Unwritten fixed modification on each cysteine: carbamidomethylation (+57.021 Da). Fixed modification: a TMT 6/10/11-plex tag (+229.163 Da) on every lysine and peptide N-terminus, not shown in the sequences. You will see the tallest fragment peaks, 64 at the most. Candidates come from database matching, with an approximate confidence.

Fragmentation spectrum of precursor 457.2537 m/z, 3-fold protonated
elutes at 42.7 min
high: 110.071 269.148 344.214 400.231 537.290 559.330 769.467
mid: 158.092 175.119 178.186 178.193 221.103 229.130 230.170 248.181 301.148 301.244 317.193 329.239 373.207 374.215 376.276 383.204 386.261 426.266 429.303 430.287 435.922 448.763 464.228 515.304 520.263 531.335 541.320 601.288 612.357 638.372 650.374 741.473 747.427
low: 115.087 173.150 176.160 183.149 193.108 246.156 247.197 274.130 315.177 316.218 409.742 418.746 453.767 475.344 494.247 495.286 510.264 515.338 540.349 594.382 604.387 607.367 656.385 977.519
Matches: {"VETPLHM(ox)AAR": 0.99}
Chemical formula: C56[13C]4H101N16[15N]O17S
Monoisotopic mass: 1368.7387 Da
Share of listed intensity explained: 73%
Bond coverage: 8 of 9
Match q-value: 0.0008
Protein match: Ankyrin-1 (ANK1, P16157)
Order not fixed by the main ion series: E2-T3
Interpreted peaks: 110.071 is imm. H, 158.092 is y1-NH3, 175.119 is y1, 229.130 is y2-NH3, 230.170 is tag ion, 246.156 is y2, 269.148 is y5-CH4SO++, 301.148 is y5++, 301.244 is a1, 317.193 is y3, 329.239 is b1, 400.231 is y4-CH4SO, 430.287 is a2, 435.922 is prec-CH4SO+++, 453.767 is b6++, 464.228 is y4, 531.335 is a3, 537.290 is y5-CH4SO, 541.320 is b3-H2O, 559.330 is b3, 601.288 is y5, 638.372 is b4-H2O, 650.374 is y6-CH4SO, 656.385 is b4, 741.473 is a5, 747.427 is y7-CH4SO, 769.467 is b5, 977.519 is y9-CH4SO

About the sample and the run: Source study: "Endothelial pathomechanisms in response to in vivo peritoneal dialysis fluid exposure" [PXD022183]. This one is from Homo sapiens. The study examines how exposure to conventional glucose-based peritoneal dialysis fluid changes the proteome of peritoneal vascular endothelium. Omental arterioles were micro-dissected from biopsies of children on peritoneal dialysis and of age-matched controls with normal renal function, then compared by TMT multiplexed proteomics; a parallel in vitro endothelial cell model tested dialysis fluid with and without alanyl-glutamine. Proteolysis: trypsin. Setup: Q Exactive, HCD.